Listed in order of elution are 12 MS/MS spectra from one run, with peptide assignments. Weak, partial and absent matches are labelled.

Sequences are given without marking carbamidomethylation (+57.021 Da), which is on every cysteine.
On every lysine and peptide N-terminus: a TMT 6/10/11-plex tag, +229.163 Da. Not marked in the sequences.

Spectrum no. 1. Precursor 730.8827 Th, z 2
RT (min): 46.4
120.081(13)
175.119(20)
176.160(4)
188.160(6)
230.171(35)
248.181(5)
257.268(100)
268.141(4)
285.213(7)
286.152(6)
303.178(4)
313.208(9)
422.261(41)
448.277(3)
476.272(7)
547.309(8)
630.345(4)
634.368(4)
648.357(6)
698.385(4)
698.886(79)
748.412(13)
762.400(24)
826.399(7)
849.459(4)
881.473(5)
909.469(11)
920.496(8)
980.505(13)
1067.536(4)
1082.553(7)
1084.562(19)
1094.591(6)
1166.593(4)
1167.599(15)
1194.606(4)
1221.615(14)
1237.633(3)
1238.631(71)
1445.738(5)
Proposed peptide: M[+15.9949]YATNFALQR picked at isotope +1
Probability correct: 90%
Modified residues: oxidation on M1; Elemental formula: C62[13C]4H103N16[15N]O18S; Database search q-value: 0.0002; Protein match: N-acetylmuramyl-L-alanine amidase (amiE, O05213); Neutral mass: 1459.751 Da (M+1 peak)
Matched peaks: 175.119 y1; 303.178 y2; 634.368 y5; 748.412 y6; 849.459 y7; 920.496 y8; 826.399 b5; 286.152 y2-17; 476.272 b2-64; 547.309 b3-64; 648.357 b4-64; 762.400 b5-64; 909.469 b6-64; 980.505 b7-64; 698.385 prec-64^2; 120.081 imm. F; 230.171 whole tag; 698.886 prec-64^2 13C

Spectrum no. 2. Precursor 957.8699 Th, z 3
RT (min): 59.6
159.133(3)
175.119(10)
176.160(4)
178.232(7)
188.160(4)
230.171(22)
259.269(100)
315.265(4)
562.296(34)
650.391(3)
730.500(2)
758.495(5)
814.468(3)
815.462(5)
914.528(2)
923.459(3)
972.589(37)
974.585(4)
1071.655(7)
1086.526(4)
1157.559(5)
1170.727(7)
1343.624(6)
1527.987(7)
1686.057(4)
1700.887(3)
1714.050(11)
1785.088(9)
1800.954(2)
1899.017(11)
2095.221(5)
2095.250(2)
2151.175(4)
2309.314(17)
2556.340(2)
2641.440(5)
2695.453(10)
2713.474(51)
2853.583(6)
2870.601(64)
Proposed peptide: GNKVDVVKGEAYFVDSNSVR picked at isotope +1
Probability correct: 99%
Modified residues: only the fixed ones; Elemental formula: C119[13C]12H211N30[15N]3O38; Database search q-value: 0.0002; Protein match: Dihydrolipoyl dehydrogenase (pdhD, P21880); Neutral mass: 2870.588 Da (M+1 peak)
Matched peaks: 175.119 y1; 562.296 y5; 923.459 y8; 1086.526 y9; 1157.559 y10; 1343.624 y12; 1700.887 y13; 1899.017 y15; 758.495 b3; 972.589 b5; 1071.655 b6; 1170.727 b7; 1527.987 b8; 1714.050 b10; 1785.088 b11; 974.585 b12^2; 2095.221 b13; 2309.314 b15; 730.500 a3; 1686.057 a10; 2870.601 prec; 230.171 whole tag

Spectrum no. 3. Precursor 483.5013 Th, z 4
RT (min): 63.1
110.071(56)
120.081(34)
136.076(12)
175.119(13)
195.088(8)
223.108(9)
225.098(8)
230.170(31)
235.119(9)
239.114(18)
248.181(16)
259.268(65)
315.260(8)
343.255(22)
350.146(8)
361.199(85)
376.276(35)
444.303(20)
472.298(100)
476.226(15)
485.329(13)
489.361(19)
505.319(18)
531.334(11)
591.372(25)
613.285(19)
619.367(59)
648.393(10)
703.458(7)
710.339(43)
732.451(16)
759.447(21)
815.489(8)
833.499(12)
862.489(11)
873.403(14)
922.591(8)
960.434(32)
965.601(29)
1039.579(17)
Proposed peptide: LEFITHSYPHDWR picked at isotope +1
Probability correct: 99%
Modified residues: only the fixed ones; Elemental formula: C88[13C]4H129N22[15N]O23; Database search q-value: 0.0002; Protein match: Isoleucine--tRNA ligase (ileS, Q45477); Neutral mass: 1929.976 Da (M+1 peak)
Matched peaks: 175.119 y1; 361.199 y2; 476.226 y3; 613.285 y4; 710.339 y5; 873.403 y6; 960.434 y7; 343.255 b1; 472.298 b2; 619.367 b3; 732.451 b4; 833.499 b5; 815.489 b5-18; 1039.579 b7-18; 315.260 a1; 444.303 a2; 591.372 a3; 225.098 internal-HS; 235.119 internal-PH; 239.114 internal-TH; 350.146 internal-PHD; 110.071 imm. H; 120.081 imm. F; 136.076 imm. Y; 230.170 whole tag

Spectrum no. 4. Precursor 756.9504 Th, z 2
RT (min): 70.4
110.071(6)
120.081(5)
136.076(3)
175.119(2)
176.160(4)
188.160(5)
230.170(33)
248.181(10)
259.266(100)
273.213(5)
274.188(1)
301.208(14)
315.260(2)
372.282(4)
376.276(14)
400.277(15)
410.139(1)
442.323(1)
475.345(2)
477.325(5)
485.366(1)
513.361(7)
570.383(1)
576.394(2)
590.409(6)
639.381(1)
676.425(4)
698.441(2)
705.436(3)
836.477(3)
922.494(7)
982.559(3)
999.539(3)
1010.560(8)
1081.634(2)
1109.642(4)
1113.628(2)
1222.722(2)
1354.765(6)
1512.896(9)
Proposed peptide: AVIYMDITK picked at isotope +1
Probability correct: 99%
Modified residues: only the fixed ones; Elemental formula: C64[13C]8H120N12[15N]2O18S; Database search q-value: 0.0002; Protein match: Sporulation protein YpeB (ypeB, P38490); Neutral mass: 1511.886 Da (M+1 peak)
Matched peaks: 376.276 y1; 477.325 y2; 590.409 y3; 705.436 y4; 836.477 y5; 999.539 y6; 301.208 b1; 400.277 b2; 513.361 b3; 676.425 b4; 922.494 b6; 273.213 a1; 372.282 a2; 485.366 a3; 410.139 internal-YMD; 136.076 imm. Y; 230.170 whole tag

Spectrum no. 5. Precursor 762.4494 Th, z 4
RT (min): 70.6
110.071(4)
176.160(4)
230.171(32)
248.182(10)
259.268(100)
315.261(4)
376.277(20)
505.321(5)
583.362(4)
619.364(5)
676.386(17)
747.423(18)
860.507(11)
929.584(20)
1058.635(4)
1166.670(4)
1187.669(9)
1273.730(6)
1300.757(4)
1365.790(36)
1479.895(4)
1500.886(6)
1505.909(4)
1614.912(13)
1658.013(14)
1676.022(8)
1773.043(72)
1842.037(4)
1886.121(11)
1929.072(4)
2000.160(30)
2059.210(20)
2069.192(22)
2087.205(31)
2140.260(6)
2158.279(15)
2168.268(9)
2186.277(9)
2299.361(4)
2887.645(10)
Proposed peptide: IKNDEELKN[+0.9840]LNSVLAGNEK picked at isotope +1
Probability correct: 85%
Modified residues: deamidation on N9; Elemental formula: C122[13C]16H233N29[15N]4O42; Protein match: Arginase (rocF, P39138); Neutral mass: 3045.768 Da (M+1 peak)
Matched peaks: 376.277 y1; 505.321 y2; 619.364 y3; 676.386 y4; 747.423 y5; 860.507 y6; 1273.730 y10; 929.584 b4; 1058.635 b5; 1187.669 b6; 1300.757 b7; 1658.013 b8; 1773.043 b9; 1886.121 b10; 2000.160 b11; 2087.205 b12; 2186.277 b13; 2299.361 b14; 2069.192 b12-18; 2168.268 b13-18; 315.261 a1; 2059.210 a12; 2158.279 a13; 230.171 whole tag

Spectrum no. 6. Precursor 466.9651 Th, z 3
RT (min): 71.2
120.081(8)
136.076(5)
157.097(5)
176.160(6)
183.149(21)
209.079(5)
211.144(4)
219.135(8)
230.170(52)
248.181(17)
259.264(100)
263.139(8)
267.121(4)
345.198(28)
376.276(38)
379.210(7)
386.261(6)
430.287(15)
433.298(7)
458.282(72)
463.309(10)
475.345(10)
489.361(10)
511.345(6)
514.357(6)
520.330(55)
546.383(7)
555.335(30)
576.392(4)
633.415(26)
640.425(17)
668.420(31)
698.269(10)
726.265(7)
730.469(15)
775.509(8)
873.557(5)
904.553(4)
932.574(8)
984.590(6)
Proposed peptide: DLPIPLGSK picked at isotope +1
Probability correct: 99%
Modified residues: only the fixed ones; Elemental formula: C59[13C]8H114N12[15N]2O17; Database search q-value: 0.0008; Protein match: Putative Rieske 2Fe-2S iron-sulfur protein YhfW (yhfW, O07622); Neutral mass: 1397.873 Da (M+1 peak)
Matched peaks: 376.276 y1; 463.309 y2; 520.330 y3; 633.415 y4; 730.469 y5; 345.198 b1; 458.282 b2; 555.335 b3; 668.420 b4; 430.287 a2; 640.425 a4; 183.149 internal-LP-28; 211.144 internal-LP; 230.170 whole tag

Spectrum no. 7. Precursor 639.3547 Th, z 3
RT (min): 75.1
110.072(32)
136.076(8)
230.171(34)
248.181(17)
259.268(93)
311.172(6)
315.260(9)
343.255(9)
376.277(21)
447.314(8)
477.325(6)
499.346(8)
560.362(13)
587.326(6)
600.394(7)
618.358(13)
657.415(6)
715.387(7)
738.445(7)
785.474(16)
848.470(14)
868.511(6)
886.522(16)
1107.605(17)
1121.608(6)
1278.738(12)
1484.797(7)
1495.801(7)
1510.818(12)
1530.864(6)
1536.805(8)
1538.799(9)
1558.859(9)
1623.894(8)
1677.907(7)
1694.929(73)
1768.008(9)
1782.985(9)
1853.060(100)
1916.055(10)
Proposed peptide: LM[+15.9949]NELPFSPYTK picked at isotope +2
Probability correct: 20%
Runners-up: LSGFAVGADDYITK picked at isotope +1, probability 5%
Neutral mass: 1915.042 Da (M+2 peak)
Matched peaks (first sequence): 376.277 y1; 477.325 y2; 343.255 b1; 1538.799 b11; 315.260 a1; 136.076 imm. Y; 230.171 whole tag

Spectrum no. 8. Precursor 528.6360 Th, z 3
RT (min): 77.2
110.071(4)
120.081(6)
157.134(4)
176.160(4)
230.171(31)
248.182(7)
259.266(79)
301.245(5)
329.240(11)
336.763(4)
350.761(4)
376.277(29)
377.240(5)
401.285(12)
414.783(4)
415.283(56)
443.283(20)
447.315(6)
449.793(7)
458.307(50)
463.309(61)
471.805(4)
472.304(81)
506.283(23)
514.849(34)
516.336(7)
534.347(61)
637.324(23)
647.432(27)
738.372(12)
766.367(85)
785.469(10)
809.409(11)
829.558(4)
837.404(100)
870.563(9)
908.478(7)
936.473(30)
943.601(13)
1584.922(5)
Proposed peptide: FEMEAVLASK picked at isotope +1
Probability correct: 99%
Modified residues: only the fixed ones; Elemental formula: C66[13C]8H121N13[15N]2O20S; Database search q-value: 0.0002; Protein match: Putative peroxiredoxin YkuU (ykuU, O34564); Neutral mass: 1582.886 Da (M+1 peak)
Matched peaks: 376.277 y1; 463.309 y2; 534.347 y3; 647.432 y4; 377.240 b1; 506.283 b2; 637.324 b3; 766.367 b4; 837.404 b5; 936.473 b6; 516.336 y3-18; 738.372 a4; 809.409 a5; 908.478 a6; 120.081 imm. F; 230.171 whole tag

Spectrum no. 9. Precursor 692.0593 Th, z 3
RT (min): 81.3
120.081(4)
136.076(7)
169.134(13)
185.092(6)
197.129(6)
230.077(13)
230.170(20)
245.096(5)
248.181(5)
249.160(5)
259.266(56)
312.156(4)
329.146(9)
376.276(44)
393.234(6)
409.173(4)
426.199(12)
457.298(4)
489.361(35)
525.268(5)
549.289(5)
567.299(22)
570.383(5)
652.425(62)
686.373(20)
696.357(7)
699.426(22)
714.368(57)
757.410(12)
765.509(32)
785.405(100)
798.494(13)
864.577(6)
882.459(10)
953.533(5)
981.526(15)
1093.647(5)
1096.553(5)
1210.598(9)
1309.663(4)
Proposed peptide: YSSFAPVN[+0.9840]NVIYIK
Probability correct: 90%
Runners-up: YSSFAPVNN[+0.9840]VIYIK, probability 10%
Modified residues: deamidation on N8; Elemental formula: C93[13C]8H154N18[15N]2O26; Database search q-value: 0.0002; Protein match: Putative phosphoesterase YjcG (yjcG, O31629); Neutral mass: 2073.156 Da
Matched peaks (first sequence): 376.276 y1; 489.361 y2; 652.425 y3; 765.509 y4; 864.577 y5; 1093.647 y7; 393.234 b1; 567.299 b3; 714.368 b4; 785.405 b5; 882.459 b6; 981.526 b7; 1096.553 b8; 1210.598 b9; 1309.663 b10; 549.289 b3-18; 696.357 b4-18; 686.373 a4; 757.410 a5; 953.533 a7; 169.134 internal-PV-28; 197.129 internal-PV; 230.077 internal-N[+0.9840]N; 312.156 internal-PVN[+0.9840]; 329.146 internal-VN[+0.9840]N; 426.199 internal-PVN[+0.9840]N; 525.268 internal-PVN[+0.9840]NV; 120.081 imm. F; 136.076 imm. Y; 230.170 whole tag

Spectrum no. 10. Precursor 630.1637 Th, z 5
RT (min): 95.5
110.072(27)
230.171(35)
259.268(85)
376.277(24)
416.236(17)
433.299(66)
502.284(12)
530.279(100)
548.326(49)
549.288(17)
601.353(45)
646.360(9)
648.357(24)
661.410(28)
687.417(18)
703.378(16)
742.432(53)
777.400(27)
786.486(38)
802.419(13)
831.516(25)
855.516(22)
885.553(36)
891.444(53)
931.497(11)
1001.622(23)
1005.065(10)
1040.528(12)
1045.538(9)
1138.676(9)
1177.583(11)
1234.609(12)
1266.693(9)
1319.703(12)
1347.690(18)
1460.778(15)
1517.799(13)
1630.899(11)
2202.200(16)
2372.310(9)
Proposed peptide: GENVILLGEDKYFAHGLGILN[+0.9840]GK picked at isotope +1
Probability correct: 90%
Modified residues: deamidation on N21; Elemental formula: C136[13C]12H236N31[15N]3O40; Protein match: Protein-glutamine gamma-glutamyltransferase (tgl, P40746); Neutral mass: 3145.782 Da (M+1 peak)
Matched peaks: 376.277 y1; 433.299 y2; 548.326 y3; 661.410 y4; 831.516 y6; 1001.622 y8; 1138.676 y9; 416.236 b2; 530.279 b3; 742.432 b5; 855.516 b6; 2202.200 b16; 2372.310 b18; 502.284 a3; 110.072 imm. H; 230.171 whole tag

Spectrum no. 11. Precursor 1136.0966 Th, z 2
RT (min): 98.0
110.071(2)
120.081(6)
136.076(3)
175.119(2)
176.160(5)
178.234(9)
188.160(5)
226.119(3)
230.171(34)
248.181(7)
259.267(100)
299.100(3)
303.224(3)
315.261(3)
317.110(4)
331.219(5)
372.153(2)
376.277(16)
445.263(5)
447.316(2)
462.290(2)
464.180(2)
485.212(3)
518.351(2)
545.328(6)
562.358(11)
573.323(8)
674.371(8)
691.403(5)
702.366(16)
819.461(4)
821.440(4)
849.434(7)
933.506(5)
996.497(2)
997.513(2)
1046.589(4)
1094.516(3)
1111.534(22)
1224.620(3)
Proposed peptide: TNQEFFDILNQEWK picked at isotope +1
Probability correct: 99%
Modified residues: only the fixed ones; Elemental formula: C99[13C]8H158N22[15N]2O30; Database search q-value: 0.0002; Protein match: Transcription termination factor Rho (rho, Q03222); Neutral mass: 2270.179 Da (M+1 peak)
Matched peaks: 376.277 y1; 562.358 y2; 691.403 y3; 819.461 y4; 933.506 y5; 1046.589 y6; 331.219 b1; 445.263 b2; 573.323 b3; 702.366 b4; 849.434 b5; 996.497 b6; 1111.534 b7; 1224.620 b8; 674.371 y3-17; 1094.516 b7-17; 303.224 a1; 545.328 a3; 821.440 a5; 372.153 internal-NQE; 120.081 imm. F; 230.171 whole tag

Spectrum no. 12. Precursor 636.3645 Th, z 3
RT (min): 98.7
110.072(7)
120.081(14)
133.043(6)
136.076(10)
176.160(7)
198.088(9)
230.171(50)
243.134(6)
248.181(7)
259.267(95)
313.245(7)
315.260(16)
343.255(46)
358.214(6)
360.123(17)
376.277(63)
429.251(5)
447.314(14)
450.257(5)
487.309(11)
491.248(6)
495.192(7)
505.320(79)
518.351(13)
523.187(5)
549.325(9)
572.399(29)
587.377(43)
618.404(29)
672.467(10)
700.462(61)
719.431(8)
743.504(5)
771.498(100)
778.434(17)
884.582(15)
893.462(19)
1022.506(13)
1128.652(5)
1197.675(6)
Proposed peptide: IPFLAIEDCIEK picked at isotope +1
Probability correct: 99%
Modified residues: only the fixed ones; Elemental formula: C82[13C]8H146N16[15N]2O24S; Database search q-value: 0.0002; Protein match: 1-deoxy-D-xylulose 5-phosphate reductoisomerase (dxr, O31753); Neutral mass: 1906.072 Da (M+1 peak)
Matched peaks: 376.277 y1; 505.320 y2; 618.404 y3; 778.434 y4; 893.462 y5; 1022.506 y6; 343.255 b1; 587.377 b3; 700.462 b4; 771.498 b5; 884.582 b6; 1128.652 b8; 487.309 y2-18; 315.260 a1; 672.467 a4; 743.504 a5; 243.134 internal-IE; 358.214 internal-PFL; 429.251 internal-PFLA; 120.081 imm. F; 133.043 imm. C(cam); 230.171 whole tag

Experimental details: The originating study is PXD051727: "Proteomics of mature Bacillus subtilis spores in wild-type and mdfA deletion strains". The sample was taken from Bacillus subtilis PY79. Recorded for this sample: strain: PY79; material: mature spores; extract: high pH reversed-phase peptide fraction; fraction: 5. The digesting enzyme was trypsin. What were the spectra measured on? Orbitrap Fusion.